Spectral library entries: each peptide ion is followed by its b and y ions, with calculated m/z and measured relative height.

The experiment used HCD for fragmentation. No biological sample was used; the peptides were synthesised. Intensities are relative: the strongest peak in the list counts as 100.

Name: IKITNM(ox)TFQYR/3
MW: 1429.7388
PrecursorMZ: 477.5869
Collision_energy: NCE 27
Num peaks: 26
175.119 10 y(1)
233.624 2 y(3)++
242.186 22 b(2)
285.684 2 b(5)++
307.158 7 y(4)++
338.182 30 y(2)
355.270 5 b(3)
357.682 2 y(5)++
359.202 13 b(6)++
409.726 2 b(7)++
431.200 6 y(6)++
456.318 3 b(4)
466.241 100 y(3)
488.221 5 y(7)++
538.745 2 y(8)++
570.361 12 b(5)
595.287 5 y(9)++
613.309 98 y(4)
659.335 43 y(10)++
714.357 54 y(5)
717.396 7 b(6)
818.444 10 b(7)
861.392 4 y(6)
965.512 1 b(8)
975.435 4 y(7)
1076.483 4 y(8)

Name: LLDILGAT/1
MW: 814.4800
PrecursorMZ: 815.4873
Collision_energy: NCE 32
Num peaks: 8
191.103 2 y(2)
227.175 20 b(2)
342.202 100 b(3)
361.208 4 y(4)
455.286 30 b(4)
568.370 3 b(5)
625.392 2 b(6)
696.429 2 b(7)

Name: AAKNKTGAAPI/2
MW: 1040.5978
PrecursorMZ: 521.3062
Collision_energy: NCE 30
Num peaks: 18
143.081 2 b(2)
229.155 100 y(2)
271.176 2 b(3)
300.192 6 y(3)
385.219 4 b(4)
407.233 3 b(9)++
450.269 16 y(9)++
455.759 8 b(10)++
485.788 5 y(10)++
513.314 3 b(5)
529.298 1 y(6)
614.362 1 b(6)
657.393 3 y(7)
671.383 8 b(7)
742.421 8 b(8)
771.436 9 y(8)
813.458 48 b(9)
899.531 3 y(9)

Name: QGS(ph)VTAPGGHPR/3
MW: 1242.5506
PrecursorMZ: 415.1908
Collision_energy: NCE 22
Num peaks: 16
175.119 1 y(1)
186.087 1 b(2)
205.119 1 y(3)++
262.140 1 y(5)++
272.172 5 y(2)
310.667 100 y(6)++
346.185 21 y(7)++
396.709 22 y(8)++
446.243 2 y(9)++
466.252 3 y(4)
523.274 15 y(5)
553.202 1 b(5)
558.253 1 y(11)++
620.326 27 y(6)
624.239 1 b(6)
691.363 2 y(7)

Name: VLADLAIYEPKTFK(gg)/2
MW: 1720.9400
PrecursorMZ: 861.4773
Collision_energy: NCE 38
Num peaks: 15
213.160 32 b(2)
261.156 2 y(1)
284.197 10 b(3)
399.224 20 b(4)
512.308 6 b(5)
570.308 7 y(8)++
583.345 5 b(6)
637.367 9 y(4)
734.420 100 y(5)
863.462 11 y(6)
1026.526 25 y(7)
1139.609 13 y(8)
1210.647 11 y(9)
1323.731 2 y(10)
1438.758 1 y(11)

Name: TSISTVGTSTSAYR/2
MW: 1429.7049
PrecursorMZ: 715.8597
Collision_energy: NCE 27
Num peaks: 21
175.119 2 y(1)
189.087 9 b(2)
302.171 6 b(3)
338.182 4 y(2)
389.203 7 b(4)
409.219 3 y(3)
490.251 2 b(5)
496.251 4 y(4)
521.762 1 y(10)++
565.278 1 y(11)++
589.319 3 b(6)
597.299 8 y(5)
621.820 3 y(12)++
684.331 14 y(6)
785.379 15 y(7)
842.400 100 y(8)
941.469 38 y(9)
1042.516 25 y(10)
1093.537 7 b(12)
1129.548 49 y(11)
1242.632 5 y(12)

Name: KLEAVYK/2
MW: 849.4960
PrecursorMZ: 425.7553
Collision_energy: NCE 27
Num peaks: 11
147.113 81 y(1)
242.186 10 b(2)
310.176 76 y(2)
371.229 6 b(3)
409.245 21 y(3)
442.266 8 b(4)
480.282 21 y(4)
541.334 37 b(5)
609.324 83 y(5)
704.398 27 b(6)
722.408 100 y(6)

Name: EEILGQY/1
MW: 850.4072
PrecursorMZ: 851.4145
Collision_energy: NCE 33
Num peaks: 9
182.081 4 y(1)
259.092 16 b(2)
310.140 10 y(2)
367.161 6 y(3)
372.177 100 b(3)
480.245 4 y(4)
485.261 10 b(4)
542.282 4 b(5)
670.341 3 b(6)

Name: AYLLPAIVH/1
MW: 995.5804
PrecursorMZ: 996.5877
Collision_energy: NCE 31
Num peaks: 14
156.077 41 y(1)
235.108 48 b(2)
255.145 40 y(2)
348.192 96 b(3)
368.229 15 y(3)
439.266 3 y(4)
461.276 24 b(4)
536.319 100 y(5)
558.329 6 b(5)
629.366 37 b(6)
649.403 12 y(6)
742.450 13 b(7)
762.487 3 y(7)
841.518 5 b(8)

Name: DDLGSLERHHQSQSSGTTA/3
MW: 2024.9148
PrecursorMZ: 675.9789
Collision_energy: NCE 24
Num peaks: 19
191.103 100 y(2)
231.061 10 b(2)
292.150 4 y(3)
344.145 3 b(3)
401.167 1 b(4)
436.204 3 y(5)
580.776 4 b(10)++
601.283 3 b(6)
644.805 10 b(11)++
752.350 12 b(13)++
795.866 10 b(14)++
839.382 10 b(15)++
841.896 15 y(16)++
867.893 35 b(16)++
886.427 3 b(8)
898.438 4 y(17)++
918.417 81 b(17)++
968.941 10 b(18)++
1023.485 3 b(9)

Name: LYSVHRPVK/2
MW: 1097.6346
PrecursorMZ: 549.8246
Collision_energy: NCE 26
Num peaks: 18
147.113 9 y(1)
277.155 34 b(2)
318.701 8 y(5)++
343.234 17 y(3)
364.187 21 b(3)
368.235 8 y(6)++
411.751 100 y(7)++
427.238 2 b(7)++
476.772 18 b(8)++
493.283 59 y(8)++
499.335 28 y(4)
600.314 11 b(5)
636.394 63 y(5)
735.462 18 y(6)
756.415 17 b(6)
822.494 96 y(7)
952.536 11 b(8)
985.558 8 y(8)

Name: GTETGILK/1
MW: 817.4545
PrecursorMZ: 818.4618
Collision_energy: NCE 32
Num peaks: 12
147.113 36 y(1)
159.076 16 b(2)
260.197 100 y(2)
288.119 30 b(3)
373.281 32 y(3)
389.167 22 b(4)
430.302 68 y(4)
446.188 94 b(5)
531.350 69 y(5)
559.272 79 b(6)
660.393 26 y(6)
672.356 25 b(7)

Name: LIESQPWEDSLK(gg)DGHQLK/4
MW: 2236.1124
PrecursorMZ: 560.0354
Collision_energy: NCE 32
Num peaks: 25
147.113 38 y(1)
227.175 62 b(2)
233.126 11 y(6)+++
260.197 24 y(2)
291.672 7 y(5)++
356.218 20 b(3)
388.255 15 y(3)
470.254 18 y(7)++
525.314 9 y(4)
526.796 23 y(8)++
556.278 34 y(13)+++
570.312 26 y(9)++
571.309 24 b(5)
582.336 36 y(5)
627.826 45 y(10)++
668.361 7 b(6)
692.347 61 y(11)++
697.363 60 y(6)
785.386 41 y(12)++
833.913 100 y(13)++
939.501 40 y(7)
1052.585 8 y(8)
1139.617 12 y(9)
1254.644 13 y(10)
1383.686 10 y(11)